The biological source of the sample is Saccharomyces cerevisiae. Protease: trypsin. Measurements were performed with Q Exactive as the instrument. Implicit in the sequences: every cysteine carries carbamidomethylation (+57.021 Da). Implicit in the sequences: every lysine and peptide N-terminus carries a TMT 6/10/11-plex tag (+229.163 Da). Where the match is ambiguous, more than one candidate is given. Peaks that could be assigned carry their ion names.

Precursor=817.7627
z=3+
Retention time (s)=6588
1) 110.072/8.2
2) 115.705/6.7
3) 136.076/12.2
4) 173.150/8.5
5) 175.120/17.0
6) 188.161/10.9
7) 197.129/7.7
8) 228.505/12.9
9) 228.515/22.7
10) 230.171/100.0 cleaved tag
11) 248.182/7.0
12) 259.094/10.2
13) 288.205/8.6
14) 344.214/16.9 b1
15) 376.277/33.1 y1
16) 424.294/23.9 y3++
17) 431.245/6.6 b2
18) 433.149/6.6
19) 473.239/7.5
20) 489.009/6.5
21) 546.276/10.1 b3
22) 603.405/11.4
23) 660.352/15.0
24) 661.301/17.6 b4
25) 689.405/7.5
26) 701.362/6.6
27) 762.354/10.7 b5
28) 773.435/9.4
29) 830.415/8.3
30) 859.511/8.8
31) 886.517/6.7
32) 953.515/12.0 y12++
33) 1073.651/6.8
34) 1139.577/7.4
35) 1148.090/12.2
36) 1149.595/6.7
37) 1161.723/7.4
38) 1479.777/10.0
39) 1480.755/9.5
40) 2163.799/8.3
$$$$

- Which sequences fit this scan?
  - NSDDTLEEINEDNKK | 0.99

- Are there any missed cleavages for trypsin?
  The chain stayed uncut after K14, which makes 1.

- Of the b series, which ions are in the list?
  b1, b2, b3, b4 and b5.

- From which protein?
  Calcium-transporting ATPase 2 (PMC1, P38929), residues 658 to 672.